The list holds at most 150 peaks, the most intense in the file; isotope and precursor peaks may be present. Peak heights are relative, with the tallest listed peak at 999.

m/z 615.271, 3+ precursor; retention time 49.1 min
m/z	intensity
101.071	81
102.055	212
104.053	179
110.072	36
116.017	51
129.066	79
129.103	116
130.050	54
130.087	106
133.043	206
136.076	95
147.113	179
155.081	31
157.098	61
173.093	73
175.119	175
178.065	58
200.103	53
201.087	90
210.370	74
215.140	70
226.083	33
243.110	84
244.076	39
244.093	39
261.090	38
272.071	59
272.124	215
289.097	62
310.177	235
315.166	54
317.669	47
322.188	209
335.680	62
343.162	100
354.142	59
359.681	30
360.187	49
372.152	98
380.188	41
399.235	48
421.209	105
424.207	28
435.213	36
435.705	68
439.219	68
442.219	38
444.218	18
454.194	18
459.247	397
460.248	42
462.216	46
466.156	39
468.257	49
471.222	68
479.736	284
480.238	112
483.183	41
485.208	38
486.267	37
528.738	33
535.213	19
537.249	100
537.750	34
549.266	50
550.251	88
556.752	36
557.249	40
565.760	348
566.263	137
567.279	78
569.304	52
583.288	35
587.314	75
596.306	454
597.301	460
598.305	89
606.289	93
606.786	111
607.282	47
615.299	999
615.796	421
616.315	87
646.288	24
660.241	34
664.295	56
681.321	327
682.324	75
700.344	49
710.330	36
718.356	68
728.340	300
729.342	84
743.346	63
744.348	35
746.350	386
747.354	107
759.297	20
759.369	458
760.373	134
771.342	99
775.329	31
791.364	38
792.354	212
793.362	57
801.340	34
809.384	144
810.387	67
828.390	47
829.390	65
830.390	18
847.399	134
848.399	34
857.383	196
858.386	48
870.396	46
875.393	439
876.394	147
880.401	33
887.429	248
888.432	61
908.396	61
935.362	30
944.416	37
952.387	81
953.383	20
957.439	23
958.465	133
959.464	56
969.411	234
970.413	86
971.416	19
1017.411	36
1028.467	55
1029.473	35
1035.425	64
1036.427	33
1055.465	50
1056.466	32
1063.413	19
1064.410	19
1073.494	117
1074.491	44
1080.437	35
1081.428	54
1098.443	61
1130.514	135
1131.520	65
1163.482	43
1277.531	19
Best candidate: ELRSEMEC(cam)QNQEYK (very strong)
Modified residues: carbamidomethylation on C8
Elemental formula: C74H118N22O29S2
Intensity explained: 44%
Source protein: Keratin, type I cytoskeletal 13 (KRT13, P13646)
Taxon: Homo sapiens
Peak annotations: 101.071 is immonium Q; 102.055 is a1; 104.053 is immonium M; 129.103 is y1-18; 130.087 is y1-17; 133.043 is immonium C(cam); 136.076 is immonium Y; 147.113 is y1; 215.140 is a2; 243.110 is int QN; 261.090 is int EM; 289.097 is int C(cam)Q; 310.177 is y2; 354.142 is int NQE-18; 372.152 is int NQE; 399.235 is b3; 421.209 is y3-18; 439.219 is y3; 468.257 is b4-18; 485.208 is y7^2; 486.267 is b4; 535.213 is int NQEY; 549.266 is y4-18; 550.251 is y4-17; 567.279 is y4; 597.301 is b5-18; 598.305 is b5-18 iso1; 664.295 is y5-17; 681.321 is y5; 682.324 is y5 iso1; 718.356 is a6; 728.340 is b6-18; 729.342 is b6-18 iso1; 746.350 is b6; 747.354 is b6 iso1; 759.297 is b12-17^2; 791.364 is y6-18; 792.354 is y6-17; 793.362 is y6-17 iso1; 801.340 is y12^2; 809.384 is y6; 810.387 is y6 iso1; 847.399 is a7; 848.399 is a7 iso1; 857.383 is b7-18; 858.386 is b7-18 iso1; 875.393 is b7; 876.394 is b7 iso1; 952.387 is y7-17; 953.383 is y7-17 iso1; 969.411 is y7; 970.413 is y7 iso1; 971.416 is y7 iso2; 1017.411 is b8-18; 1035.425 is b8; 1036.427 is b8 iso1; 1080.437 is y8-18; 1081.428 is y8-17; 1098.443 is y8; 1163.482 is b9; 1277.531 is b10

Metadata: Biological source: Homo sapiens. Conditions of this sample: material: stimulated saliva; extract: LysC and trypsin digest; method: nano-LC C18 reversed phase, Q Exactive HF, top12 DDA HCD. How were the ions fragmented? By HCD.